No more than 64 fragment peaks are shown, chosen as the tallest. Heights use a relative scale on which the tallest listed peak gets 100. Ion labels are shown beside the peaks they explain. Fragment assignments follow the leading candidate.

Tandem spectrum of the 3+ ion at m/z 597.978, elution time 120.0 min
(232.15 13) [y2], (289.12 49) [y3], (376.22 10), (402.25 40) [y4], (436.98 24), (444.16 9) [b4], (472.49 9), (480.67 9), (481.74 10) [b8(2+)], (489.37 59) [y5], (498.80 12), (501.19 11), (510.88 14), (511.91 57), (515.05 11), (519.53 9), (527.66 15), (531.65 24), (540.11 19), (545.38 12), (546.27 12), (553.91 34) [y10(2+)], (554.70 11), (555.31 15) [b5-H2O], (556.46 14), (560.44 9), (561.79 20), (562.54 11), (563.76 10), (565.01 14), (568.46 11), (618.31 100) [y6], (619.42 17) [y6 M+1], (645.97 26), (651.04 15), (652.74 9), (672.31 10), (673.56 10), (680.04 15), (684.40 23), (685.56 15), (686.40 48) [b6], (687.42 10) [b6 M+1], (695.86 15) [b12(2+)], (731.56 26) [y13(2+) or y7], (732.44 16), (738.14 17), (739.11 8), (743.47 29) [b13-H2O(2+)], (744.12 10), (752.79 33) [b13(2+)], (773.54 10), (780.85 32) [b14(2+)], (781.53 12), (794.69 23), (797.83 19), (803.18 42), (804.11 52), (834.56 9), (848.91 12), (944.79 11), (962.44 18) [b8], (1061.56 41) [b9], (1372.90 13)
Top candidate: SNELEIFEVIESIGGR
Reliability: very strong
Modifications: none | Formula: C78H126N20O28 | Calculated mass: 1790.9050 Da | Matched intensity: 45% | Backbone bonds with an ion: 9 of 15 | Species: Mesomycoplasma hyopneumoniae | Observed mass: 1790.912 Da | Order taken from the database: S1-L4, E5-I6, F7-E8, G15-R16

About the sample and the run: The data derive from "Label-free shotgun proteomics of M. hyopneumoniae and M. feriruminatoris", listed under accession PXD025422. Species listed for the study: Mesomycoplasma hyopneumoniae 232 and Mycoplasma feriruminatoris. Enzyme used for proteolysis: trypsin. Instrument used: LTQ Orbitrap Velos. Fragmentation used: CID. Fragment tolerance: 0.5 m/z.